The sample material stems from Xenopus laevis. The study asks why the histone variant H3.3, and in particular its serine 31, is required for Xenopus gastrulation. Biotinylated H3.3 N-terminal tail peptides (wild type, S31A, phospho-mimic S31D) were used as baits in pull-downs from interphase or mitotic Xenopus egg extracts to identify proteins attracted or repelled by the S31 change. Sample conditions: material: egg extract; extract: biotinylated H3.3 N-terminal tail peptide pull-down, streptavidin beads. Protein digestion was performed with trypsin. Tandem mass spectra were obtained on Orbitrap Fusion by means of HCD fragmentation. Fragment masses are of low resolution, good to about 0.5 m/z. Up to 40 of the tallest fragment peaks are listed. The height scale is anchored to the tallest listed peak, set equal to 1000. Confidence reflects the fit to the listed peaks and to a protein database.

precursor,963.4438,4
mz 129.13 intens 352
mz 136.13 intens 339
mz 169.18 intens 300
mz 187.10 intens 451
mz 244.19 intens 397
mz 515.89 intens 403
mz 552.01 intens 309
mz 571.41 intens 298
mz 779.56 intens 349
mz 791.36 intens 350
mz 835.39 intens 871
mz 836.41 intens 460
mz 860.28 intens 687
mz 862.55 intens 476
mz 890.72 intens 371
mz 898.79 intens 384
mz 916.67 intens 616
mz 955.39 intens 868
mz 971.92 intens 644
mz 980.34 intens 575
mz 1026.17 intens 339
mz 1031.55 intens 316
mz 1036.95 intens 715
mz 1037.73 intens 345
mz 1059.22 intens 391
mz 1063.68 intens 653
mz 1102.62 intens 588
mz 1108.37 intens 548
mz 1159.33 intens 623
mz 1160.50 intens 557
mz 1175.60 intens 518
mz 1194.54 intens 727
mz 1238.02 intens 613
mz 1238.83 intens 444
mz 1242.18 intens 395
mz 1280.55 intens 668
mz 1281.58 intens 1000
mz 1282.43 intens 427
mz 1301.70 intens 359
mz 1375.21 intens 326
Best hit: HYGDGQSNDGAGMSSGEELQLTTTITHIDGPTELYR
Certainty: probable
Could also be: none close
Calculated mass: 3849.7388 Da
Share of listed intensity explained: 44%
Bond coverage: 11 of 35
Order not fixed by the main ion series: H1-G10, G12-M13, G16-E18, Q20-I25, T26-H27, I28-D29, G30-L34, Y35-R36
Assignments:
m/z 1281.58: y23++
m/z 835.39: y7
m/z 1194.54: y21++
m/z 1036.95: y18++
m/z 1063.68: y9
m/z 1238.02: y22++
m/z 1102.62: b11
m/z 980.34: y17++
m/z 836.41: y7 13C
m/z 890.72: b18++
m/z 1301.70: y11
m/z 136.13: imm Y
m/z 1375.21: y25++
m/z 1031.55: b10
m/z 552.01: b11++
m/z 169.18: y2++
m/z 571.41: b12-H2O++